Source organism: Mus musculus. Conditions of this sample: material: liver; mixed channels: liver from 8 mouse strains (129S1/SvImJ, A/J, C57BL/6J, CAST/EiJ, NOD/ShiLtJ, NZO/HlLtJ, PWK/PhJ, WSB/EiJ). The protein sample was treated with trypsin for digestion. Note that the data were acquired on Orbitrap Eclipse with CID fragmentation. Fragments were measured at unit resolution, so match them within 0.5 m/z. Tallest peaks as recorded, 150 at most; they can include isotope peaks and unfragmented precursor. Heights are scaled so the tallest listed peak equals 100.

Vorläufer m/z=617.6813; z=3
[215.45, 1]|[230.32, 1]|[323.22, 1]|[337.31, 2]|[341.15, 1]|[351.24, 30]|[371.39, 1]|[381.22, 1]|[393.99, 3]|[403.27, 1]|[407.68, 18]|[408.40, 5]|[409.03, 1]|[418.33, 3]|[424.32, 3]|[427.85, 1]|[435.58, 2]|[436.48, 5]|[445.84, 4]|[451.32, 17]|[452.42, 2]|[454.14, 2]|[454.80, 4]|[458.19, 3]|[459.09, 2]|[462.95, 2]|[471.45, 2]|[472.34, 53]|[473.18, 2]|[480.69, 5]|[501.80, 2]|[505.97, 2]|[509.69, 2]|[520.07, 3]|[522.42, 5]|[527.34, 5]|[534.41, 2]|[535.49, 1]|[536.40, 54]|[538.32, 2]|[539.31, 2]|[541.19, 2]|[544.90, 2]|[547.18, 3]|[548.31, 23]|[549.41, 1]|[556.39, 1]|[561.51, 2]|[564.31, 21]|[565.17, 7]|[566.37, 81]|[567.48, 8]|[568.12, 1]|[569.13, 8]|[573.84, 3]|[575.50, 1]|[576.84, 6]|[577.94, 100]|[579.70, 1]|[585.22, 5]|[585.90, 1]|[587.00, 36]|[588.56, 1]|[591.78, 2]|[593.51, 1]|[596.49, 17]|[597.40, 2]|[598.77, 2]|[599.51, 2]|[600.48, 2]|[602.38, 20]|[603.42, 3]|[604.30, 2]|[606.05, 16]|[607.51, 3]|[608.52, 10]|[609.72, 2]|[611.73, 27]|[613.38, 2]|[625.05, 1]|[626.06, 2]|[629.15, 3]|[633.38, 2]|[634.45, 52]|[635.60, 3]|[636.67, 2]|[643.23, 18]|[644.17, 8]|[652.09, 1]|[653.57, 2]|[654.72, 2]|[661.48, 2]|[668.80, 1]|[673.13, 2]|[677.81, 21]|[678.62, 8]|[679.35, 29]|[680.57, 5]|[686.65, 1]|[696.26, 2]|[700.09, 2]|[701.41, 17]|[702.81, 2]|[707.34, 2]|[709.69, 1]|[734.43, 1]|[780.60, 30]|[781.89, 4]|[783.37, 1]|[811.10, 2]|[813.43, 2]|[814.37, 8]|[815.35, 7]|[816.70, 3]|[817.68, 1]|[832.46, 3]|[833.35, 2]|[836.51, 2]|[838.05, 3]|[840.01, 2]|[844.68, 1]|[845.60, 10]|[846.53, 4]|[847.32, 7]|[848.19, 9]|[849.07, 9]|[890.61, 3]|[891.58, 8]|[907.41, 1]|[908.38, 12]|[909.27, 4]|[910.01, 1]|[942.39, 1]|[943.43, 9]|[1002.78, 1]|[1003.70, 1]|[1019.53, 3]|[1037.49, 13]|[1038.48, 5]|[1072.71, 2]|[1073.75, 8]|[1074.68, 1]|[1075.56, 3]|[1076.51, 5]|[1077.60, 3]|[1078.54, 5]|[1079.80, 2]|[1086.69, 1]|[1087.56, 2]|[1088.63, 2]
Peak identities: y_1 (451.32) | y_2 (566.37) | y_3 (679.35) | y_4 (780.60) | y_5 (908.38) | y_5++ (454.80) | y_6 (1037.49) | b_2 (564.31) | b_3 (701.41) | b_3++ (351.24) | b_4 (814.37) | b_4++ (407.68) | b_5 (943.43) | b_5++ (472.34) | b_7++ (587.00) | b_8++ (643.23) | y_2-H2O (548.31) | b_7-H2O++ (577.94) | b_8-H2O++ (634.45) | b_6++ or a_2 (536.40) | precursor-H2O+++ (611.73) | y_1 13C (452.42) | y_2-H2O 13C (549.41) | b_2 13C (565.17) | y_2 13C (567.48) | y_5 13C (909.27) | y_6 13C (1038.48)
Assignment: [+304.2071]-MQHLEQTLS[+27.9949]K[+304.2071] (0.90)
PTMs: a TMTpro tag on the N-terminus, formylation on S9 and a TMTpro tag on K10
Formula: C68[13C]14H137N17[15N]4O24S
Calculated mass: 1850.0217 Da
Precursor error: +0.2 ppm
Share of listed intensity explained: 62%
Cleavages seen: 8 of 9
Precursor neutral mass: 1850.022 Da
Stretches of unproven order: M1-Q2